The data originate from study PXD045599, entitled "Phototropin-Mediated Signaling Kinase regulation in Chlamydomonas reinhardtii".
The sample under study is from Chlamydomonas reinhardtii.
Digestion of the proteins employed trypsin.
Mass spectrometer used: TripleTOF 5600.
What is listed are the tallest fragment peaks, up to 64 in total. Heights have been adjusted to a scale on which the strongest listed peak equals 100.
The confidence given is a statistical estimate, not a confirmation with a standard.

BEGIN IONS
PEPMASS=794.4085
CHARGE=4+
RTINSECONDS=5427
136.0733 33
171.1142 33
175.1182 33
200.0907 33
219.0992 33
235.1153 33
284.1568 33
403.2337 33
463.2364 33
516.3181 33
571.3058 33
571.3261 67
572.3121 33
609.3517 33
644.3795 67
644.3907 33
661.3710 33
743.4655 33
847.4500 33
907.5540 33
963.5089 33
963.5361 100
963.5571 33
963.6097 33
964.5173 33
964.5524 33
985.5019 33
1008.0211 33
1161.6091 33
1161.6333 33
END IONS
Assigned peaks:
175.1182,y1
403.2337,y3
516.3181,y4
644.3795,y5
963.5361,y8
1161.6333,y10
284.1568,b3
572.3121,y10-18^2
463.2364,int. PHDI
661.3710,int. PHDIVV
136.0733,imm(Y)
Top candidate: SPVAYWVPHDIVVGTYDNPTGYVQLIDR - 0.90
Mods: none; Explained intensity: 41%; Bonds covered: 7 of 27; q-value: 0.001; Precursor neutral mass: 3173.605 Da